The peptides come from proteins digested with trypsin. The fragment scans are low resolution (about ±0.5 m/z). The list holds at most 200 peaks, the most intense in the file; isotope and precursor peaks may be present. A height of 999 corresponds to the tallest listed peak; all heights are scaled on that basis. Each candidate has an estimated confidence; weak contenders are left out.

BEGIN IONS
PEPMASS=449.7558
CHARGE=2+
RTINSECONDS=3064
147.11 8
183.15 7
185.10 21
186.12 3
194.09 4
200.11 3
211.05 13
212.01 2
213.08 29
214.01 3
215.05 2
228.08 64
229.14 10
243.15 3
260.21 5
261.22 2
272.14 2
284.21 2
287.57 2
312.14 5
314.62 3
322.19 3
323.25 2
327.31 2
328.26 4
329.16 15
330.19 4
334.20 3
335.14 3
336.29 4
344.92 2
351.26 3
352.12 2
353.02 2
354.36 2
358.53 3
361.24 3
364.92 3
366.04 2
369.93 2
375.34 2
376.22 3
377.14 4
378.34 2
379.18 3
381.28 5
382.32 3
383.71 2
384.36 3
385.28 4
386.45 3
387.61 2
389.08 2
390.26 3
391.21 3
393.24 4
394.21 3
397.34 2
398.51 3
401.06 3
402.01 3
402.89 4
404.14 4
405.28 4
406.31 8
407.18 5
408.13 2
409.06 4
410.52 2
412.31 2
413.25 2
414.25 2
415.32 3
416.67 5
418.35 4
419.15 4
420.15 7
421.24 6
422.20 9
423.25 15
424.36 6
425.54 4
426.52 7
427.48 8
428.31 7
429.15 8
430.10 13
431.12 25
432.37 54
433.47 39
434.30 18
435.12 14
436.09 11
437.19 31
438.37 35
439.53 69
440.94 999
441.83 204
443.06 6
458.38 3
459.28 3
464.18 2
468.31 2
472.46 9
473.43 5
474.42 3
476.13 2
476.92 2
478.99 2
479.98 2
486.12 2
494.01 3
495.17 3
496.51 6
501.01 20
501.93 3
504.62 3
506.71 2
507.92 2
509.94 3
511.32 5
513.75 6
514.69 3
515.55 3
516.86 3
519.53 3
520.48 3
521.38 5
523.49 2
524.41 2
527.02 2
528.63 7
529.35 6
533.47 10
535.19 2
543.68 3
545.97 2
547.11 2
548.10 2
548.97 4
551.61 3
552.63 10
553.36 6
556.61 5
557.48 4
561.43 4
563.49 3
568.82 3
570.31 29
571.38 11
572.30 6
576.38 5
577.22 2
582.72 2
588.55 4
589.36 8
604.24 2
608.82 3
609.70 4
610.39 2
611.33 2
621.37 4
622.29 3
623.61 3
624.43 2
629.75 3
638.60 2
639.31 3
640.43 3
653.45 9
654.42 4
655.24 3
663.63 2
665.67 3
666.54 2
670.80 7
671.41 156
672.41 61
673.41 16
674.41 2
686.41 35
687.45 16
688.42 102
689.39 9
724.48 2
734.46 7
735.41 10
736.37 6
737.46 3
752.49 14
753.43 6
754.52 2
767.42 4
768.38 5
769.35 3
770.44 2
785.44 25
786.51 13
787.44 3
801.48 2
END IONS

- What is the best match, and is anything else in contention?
  LNTFYLK
Match confidence: confident

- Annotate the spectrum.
  228.08 -> b2; 440.94 -> precursor-H2O 2+; 570.31 -> y4; 571.38 -> y4 iso1; 671.41 -> y5; 672.41 -> y5 iso1; 785.44 -> y6; 786.51 -> y6 iso1

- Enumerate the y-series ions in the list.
  y4, y5 and y6.

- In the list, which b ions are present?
  b2.

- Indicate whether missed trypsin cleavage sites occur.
  No.